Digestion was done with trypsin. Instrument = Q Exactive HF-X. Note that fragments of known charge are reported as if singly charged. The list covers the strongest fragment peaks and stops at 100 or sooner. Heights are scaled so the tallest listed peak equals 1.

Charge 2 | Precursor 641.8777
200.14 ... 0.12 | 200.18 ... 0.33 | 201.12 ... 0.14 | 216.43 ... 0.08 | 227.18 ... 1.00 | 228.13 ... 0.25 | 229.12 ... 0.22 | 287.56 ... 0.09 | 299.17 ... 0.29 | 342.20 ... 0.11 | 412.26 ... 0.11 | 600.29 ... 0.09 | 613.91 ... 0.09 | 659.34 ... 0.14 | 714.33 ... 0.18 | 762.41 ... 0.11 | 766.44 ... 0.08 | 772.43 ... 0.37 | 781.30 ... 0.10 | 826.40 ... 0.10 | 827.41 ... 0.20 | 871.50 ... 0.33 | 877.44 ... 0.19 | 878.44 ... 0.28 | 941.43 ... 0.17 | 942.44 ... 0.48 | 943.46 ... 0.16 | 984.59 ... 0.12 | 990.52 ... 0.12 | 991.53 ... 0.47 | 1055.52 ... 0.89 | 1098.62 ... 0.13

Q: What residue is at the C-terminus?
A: It is arginine (R).

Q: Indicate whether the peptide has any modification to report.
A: No reportable modification.

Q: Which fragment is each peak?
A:
- b3, 299.17
- b4, 412.26
- y5, 659.34
- y6, 772.43
- y7, 871.50
- y8, 984.59
- y9, 1098.62

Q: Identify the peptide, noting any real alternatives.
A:
- ALNLVLNQIER, near certain, 99%

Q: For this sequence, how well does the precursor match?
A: The theoretical value, m/z 641.8775, yields a relative error of +0.3 ppm.